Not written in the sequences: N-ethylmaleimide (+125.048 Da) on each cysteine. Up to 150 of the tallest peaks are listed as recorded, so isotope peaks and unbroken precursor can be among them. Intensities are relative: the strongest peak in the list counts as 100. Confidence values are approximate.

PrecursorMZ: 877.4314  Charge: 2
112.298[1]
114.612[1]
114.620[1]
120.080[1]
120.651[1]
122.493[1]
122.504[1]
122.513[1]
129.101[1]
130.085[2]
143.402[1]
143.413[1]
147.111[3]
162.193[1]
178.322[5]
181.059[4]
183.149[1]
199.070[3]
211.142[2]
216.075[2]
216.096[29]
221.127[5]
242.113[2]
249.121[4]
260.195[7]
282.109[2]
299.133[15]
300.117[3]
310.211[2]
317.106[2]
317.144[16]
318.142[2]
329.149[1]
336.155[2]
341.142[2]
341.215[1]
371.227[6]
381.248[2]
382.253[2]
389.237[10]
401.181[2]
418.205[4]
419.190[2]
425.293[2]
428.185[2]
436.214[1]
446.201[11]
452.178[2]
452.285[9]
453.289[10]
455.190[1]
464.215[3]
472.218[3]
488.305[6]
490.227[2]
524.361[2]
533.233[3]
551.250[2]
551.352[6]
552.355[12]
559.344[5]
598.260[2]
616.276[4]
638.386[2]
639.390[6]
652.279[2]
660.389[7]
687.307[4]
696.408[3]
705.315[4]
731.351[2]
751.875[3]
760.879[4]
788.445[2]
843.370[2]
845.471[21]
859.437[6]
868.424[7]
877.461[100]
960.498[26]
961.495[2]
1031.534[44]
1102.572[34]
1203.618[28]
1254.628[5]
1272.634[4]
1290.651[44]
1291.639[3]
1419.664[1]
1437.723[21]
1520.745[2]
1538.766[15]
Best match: SQTFSTAADGQTAVEIK
Match confidence: 0.99
PTMs: none; Molecular formula: C74H120N20O29; Theoretical neutral mass: 1752.8530 Da; Precursor error: -2.7 ppm; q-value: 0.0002; Precursor neutral mass: 1752.848 Da; Residues the ladder does not order: S1-Q2
Matched peaks:
147.111	y1
260.195	y2
389.237	y3
488.305	y4
559.344	y5
660.389	y6
788.445	y7
845.471	y8
960.498	y9
1031.534	y10
1102.572	y11
1203.618	y12
1290.651	y13
1437.723	y14
1538.766	y15
216.096	b2
317.144	b3
464.215	b4
551.250	b5
652.279	b6
129.101	y1-H2O
130.085	y1-NH3
371.227	y3-H2O
1272.634	y13-H2O
1520.745	y15-H2O
760.879	y15-H2O++
199.070	b2-NH3
299.133	b3-H2O
300.117	b3-NH3
446.201	b4-H2O
533.233	b5-H2O
705.315	b7-H2O
868.424	precursor-H2O++
221.127	int(TF-CO)
249.121	int(TF)
318.142	int(TFS-H2O)
336.155	int(TFS)
120.080	immonium F
961.495	y9 M+1

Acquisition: Organisms in this study: Yarrowia lipolytica and Rhodotorula toruloides. Conditions of this sample: strain: IFO0880; material: cells; method: label-free data-dependent acquisition, Orbitrap Fusion Lumos. Enzyme used for proteolysis: trypsin. Peptides were fragmented with HCD.